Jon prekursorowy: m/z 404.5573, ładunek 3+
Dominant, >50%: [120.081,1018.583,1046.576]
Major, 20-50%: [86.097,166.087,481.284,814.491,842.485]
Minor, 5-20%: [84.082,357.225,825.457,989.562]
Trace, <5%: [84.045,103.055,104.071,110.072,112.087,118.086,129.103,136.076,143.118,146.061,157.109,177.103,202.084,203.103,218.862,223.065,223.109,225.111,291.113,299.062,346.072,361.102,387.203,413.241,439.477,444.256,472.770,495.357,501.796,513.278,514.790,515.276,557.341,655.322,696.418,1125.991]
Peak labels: [(166.087, "y1 +F"), (223.109, "y2 +G"), (655.322, "y5 +REF"), (357.225, "b3 +RIS"), (444.256, "b4 +S"), (557.341, "b5 +I"), (842.485, "b7 +RE"), (989.562, "b8 +F"), (1046.576, "b9 +G"), (696.418, "b6-NH3"), (825.457, "b7-NH3"), (514.790, "b9-H2O++"), (515.276, "b9-NH3++"), (814.491, "a7"), (1018.583, "a9"), (84.045, "E-H2O immonium"), (86.097, "L/I immonium"), (112.087, "R-NH3 immonium"), (120.081, "F immonium")]
Ranking: {"RISSIREFGF": "99%"}
Modified residues: none
Cleavages seen: 6 of 9
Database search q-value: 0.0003
Protein's organism: Homo sapiens
Observed mass: 1210.650 Da

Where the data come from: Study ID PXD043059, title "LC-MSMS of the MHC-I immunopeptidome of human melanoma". Taxonomy: Homo sapiens. Experimental condition: extract: MHC class I immunoprecipitated peptides. There was no protease digestion in this experiment. For these measurements the instrument was orbitrap.